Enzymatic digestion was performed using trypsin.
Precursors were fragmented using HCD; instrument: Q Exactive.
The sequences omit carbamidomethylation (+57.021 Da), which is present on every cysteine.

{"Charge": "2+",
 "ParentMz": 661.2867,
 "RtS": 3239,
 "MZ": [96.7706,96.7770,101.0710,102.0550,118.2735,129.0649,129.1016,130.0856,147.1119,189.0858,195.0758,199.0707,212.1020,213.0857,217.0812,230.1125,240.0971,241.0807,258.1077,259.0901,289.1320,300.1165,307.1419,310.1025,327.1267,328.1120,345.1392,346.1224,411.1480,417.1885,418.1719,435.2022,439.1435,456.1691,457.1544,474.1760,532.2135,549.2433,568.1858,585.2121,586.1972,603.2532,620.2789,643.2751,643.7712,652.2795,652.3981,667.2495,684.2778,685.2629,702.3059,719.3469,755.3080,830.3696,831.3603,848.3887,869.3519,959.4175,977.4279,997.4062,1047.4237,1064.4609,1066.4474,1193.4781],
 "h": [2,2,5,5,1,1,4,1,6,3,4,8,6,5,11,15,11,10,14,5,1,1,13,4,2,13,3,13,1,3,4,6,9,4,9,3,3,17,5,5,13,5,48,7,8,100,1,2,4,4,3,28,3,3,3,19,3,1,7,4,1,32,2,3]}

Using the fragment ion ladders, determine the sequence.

The neutral mass calculated from the precursor m/z 661.2867 and charge 2+ is 1320.559 Da.

The y-ion series, read from the C-terminus, with a start of 19.018 (water plus a proton):
y1 147.1119: +128.0941 = K
y2 307.1419: +160.0300 = C(+57.02)
y3 435.2022: +128.0603 = Q
y4 549.2433: +114.0411 = N
y5 620.2789: +71.0356 = A
y6 719.3469: +99.0680 = V
y7 848.3887: +129.0418 = E
y8 977.4279: +129.0392 = E
y9 1064.4609: +87.0330 = S
Mass difference, last y ion to MH+: 257.11 = a gap consistent with A + W, or E + Q

b ladder, read from the N-terminal end, beginning with a proton (1.007):
b2 258.1077: +257.1004 = a gap consistent with A + W, or C(+57.02) + P, or E + Q
b3 345.1392: +87.0315 = S
b4 474.1760: +129.0368 = E

From these steps alone: {257.1004}SEEVANQCK.

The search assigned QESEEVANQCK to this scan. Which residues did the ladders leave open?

257.1004: QE, 257.101 by calculation
Its calculated mass is 1320.562 Da, and the precursor gives 1320.559.

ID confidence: 99%
Peak identities: 147.1119 [y1], 307.1419 [y2], 435.2022 [y3], 549.2433 [y4], 620.2789 [y5], 719.3469 [y6], 848.3887 [y7], 977.4279 [y8], 1064.4609 [y9], 258.1077 [b2], 345.1392 [b3], 474.1760 [b4], 129.1016 [y1-H2O], 130.0856 [y1-NH3], 289.1320 [y2-H2O], 417.1885 [y3-H2O], 418.1719 [y3-NH3], 532.2135 [y4-NH3], 603.2532 [y5-NH3], 831.3603 [y7-NH3], 959.4175 [y8-H2O], 240.0971 [b2-H2O], 241.0807 [b2-NH3], 327.1267 [b3-H2O], 328.1120 [b3-NH3], 456.1691 [b4-H2O], 457.1544 [b4-NH3], 585.2121 [b5-H2O], 586.1972 [b5-NH3], 684.2778 [b6-H2O], 685.2629 [b6-NH3], 869.3519 [b8-H2O], 101.0710 [a1], 230.1125 [a2], 652.2795 [precursor-H2O 2+], 189.0858 [int. ES-CO], 199.0707 [int. ES-H2O], 217.0812 [int. ES], 259.0901 [int. EE], 346.1224 [int. ESE], 102.0550 [Imm-E]